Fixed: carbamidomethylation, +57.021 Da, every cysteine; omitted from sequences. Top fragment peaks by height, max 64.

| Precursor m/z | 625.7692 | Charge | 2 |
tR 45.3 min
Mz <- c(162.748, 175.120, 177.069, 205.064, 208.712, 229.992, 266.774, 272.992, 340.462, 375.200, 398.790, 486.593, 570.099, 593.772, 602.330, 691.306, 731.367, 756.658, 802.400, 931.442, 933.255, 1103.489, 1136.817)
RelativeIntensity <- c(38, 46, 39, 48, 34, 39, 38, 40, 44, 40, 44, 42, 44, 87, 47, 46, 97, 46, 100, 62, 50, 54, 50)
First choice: M(+15.99)GDEAENIAER - very high, 99%
Formula: C48H79N15O22S
Monoisotopic mass: 1249.5245 Da
Precursor mass error: -0.5 ppm
From protein: Phosphate-specific transport system accessory protein PhoU homolog (phoU, O67053)
Species: Aquifex aeolicus
Assigned peaks: 802.40 y7+, 731.37 y6+, 593.77 precursor-CH4SO++, 931.44 y8+, 1103.49 y10+, 205.06 b2+, 602.33 y5+, 175.12 y1+, 375.20 y3+, 177.07 a2+

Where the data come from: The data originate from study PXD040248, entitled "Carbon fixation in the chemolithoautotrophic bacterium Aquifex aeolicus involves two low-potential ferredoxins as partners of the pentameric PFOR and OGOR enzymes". The sample derives from Aquifex aeolicus. Sample conditions: strain: VF5; material: cells; medium: SME mineral medium with H2/CO2 and thiosulfate; time: late exponential phase; extract: soluble fraction. The proteins underwent trypsin digestion. Spectra from Q Exactive, fragmentation method HCD.